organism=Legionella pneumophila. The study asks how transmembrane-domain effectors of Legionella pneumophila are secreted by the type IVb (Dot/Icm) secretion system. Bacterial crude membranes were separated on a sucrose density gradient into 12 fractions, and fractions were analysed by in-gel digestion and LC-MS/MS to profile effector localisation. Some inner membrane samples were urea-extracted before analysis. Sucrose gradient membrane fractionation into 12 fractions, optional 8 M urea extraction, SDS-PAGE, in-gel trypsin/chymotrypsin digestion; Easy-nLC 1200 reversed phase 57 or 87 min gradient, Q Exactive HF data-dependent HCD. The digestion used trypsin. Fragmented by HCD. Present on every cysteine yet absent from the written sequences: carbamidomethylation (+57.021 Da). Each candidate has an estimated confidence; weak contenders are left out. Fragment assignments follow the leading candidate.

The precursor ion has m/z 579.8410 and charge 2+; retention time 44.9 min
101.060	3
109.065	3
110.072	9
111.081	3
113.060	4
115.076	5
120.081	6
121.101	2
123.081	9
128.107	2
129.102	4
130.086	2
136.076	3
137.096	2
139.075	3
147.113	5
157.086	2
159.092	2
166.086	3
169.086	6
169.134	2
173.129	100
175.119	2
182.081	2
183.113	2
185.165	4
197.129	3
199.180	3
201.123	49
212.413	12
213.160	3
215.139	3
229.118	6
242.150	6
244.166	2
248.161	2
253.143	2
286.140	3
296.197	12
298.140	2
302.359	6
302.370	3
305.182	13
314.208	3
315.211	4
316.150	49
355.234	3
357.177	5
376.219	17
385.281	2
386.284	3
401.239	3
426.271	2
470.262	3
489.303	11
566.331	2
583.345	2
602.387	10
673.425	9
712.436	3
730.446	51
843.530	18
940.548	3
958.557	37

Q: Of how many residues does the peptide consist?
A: Peptide length = 12 residues.

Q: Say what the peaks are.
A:
| m/z | ion |
|---|---|
| 129.102 | y1-18 |
| 130.086 | y1-17 |
| 147.113 | y1 |
| 173.129 | a2 |
| 183.113 | b2-18 |
| 201.123 | b2 |
| 229.118 | internal LD |
| 242.150 | internal LGA |
| 248.161 | y2 |
| 286.140 | internal DLG |
| 298.140 | b3-18 |
| 305.182 | y3 |
| 316.150 | b3 |
| 355.234 | internal LGAL |
| 357.177 | internal DLGA |
| 376.219 | y4 |
| 489.303 | y5 |
| 602.387 | y6 |
| 673.425 | y7 |
| 712.436 | y8-18 |
| 730.446 | y8 |
| 843.530 | y9 |
| 940.548 | y10-18 |
| 958.557 | y10 |

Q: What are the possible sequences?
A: SLDLGALLAGTK
Estimated confidence: confident

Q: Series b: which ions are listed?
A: b2 and b3.

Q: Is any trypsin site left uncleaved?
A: It has none.